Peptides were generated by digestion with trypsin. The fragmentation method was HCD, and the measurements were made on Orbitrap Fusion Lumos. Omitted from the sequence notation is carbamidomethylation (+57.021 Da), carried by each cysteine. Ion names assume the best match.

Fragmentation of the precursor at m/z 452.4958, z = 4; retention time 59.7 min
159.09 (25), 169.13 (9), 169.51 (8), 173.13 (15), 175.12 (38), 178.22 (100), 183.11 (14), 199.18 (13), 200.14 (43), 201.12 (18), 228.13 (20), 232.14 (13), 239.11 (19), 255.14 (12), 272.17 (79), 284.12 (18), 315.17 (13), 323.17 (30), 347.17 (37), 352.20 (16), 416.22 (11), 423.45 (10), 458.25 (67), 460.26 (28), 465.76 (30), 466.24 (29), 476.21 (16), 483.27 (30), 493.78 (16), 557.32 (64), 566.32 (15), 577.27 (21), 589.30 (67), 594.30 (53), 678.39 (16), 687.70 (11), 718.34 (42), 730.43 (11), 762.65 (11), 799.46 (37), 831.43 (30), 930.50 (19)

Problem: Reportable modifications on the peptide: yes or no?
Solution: Reportable modification: yes; a diglycine remnant of ubiquitin on K10.

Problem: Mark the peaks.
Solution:
175.12	y1
272.17	y2
458.25	y3
557.32	y4
799.46	y5
239.11	b2
352.20	b3
466.24	b4
594.30	b5
255.14	y2-NH3
577.27	b5-NH3
159.09	Imm-W

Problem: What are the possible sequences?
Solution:
- HTLNQIDSVK(+114.04)VWPR 0.99

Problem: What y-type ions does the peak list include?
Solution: y1, y2, y3, y4 and y5.